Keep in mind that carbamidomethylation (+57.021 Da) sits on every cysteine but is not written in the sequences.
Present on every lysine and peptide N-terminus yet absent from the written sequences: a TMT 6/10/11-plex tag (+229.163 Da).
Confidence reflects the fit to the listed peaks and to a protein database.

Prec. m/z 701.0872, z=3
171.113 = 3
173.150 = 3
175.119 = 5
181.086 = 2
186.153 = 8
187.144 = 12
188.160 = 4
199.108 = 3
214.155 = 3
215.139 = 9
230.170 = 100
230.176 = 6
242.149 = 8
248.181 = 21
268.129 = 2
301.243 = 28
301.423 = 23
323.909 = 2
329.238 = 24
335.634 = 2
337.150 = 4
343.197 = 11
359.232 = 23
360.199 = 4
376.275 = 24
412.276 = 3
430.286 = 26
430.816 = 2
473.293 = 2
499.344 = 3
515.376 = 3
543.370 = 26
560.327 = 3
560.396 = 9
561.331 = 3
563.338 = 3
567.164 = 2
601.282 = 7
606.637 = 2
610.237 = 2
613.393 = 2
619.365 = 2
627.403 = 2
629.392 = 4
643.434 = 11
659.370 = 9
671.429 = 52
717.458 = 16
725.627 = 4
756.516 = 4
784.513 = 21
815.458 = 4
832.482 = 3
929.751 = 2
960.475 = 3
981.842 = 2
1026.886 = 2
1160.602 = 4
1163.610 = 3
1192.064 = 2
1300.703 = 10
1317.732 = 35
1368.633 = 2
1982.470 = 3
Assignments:
int. PT-CO: 171.113
int. TL-CO: 187.144
int. PT: 199.108
int. LQ-CO: 214.155
int. TL: 215.139
cleaved tag: 230.170
int. LQ: 242.149
a1: 301.243
b1: 329.238
int. TLQ: 343.197
y4 2+: 359.232
y1: 376.275
b2-H2O: 412.276
b2: 430.286
y6 2+: 473.293
a3: 515.376
b3: 543.370
int. PTSSLD: 601.282
y3-NH3: 629.392
a4: 643.434
y10 2+: 659.370
b4: 671.429
y4: 717.458
a5: 756.516
b5: 784.513
y5-NH3: 815.458
y5: 832.482
y10-NH3: 1300.703
y10: 1317.732
Best candidate: VTLQIPTSSLDANRK - firm
Molecular formula: C86[13C]8H163N23[15N]2O28
Theoretical neutral mass: 2100.2308 Da
Intensity explained: 76%
Backbone bonds with an ion: 9 of 14
Protein match: Kinesin family member 13B (Kif13b, A0A286YCV9)
Position in protein: 715-729
Taxon: Mus musculus
Neutral mass: 2100.240 Da

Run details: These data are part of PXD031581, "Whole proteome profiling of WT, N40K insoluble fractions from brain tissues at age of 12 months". The biological source of the sample is Mus musculus. Sample conditions: run type: fraction series; material: hippocampus; time: 12 months of age; extract: RIPA-insoluble fraction (8 M urea, 2% SDS); tmt mix: wild type and N40K transgenic; fraction: 25. Proteolysis: trypsin. Fragment spectra were generated by HCD and measured on Q Exactive HF.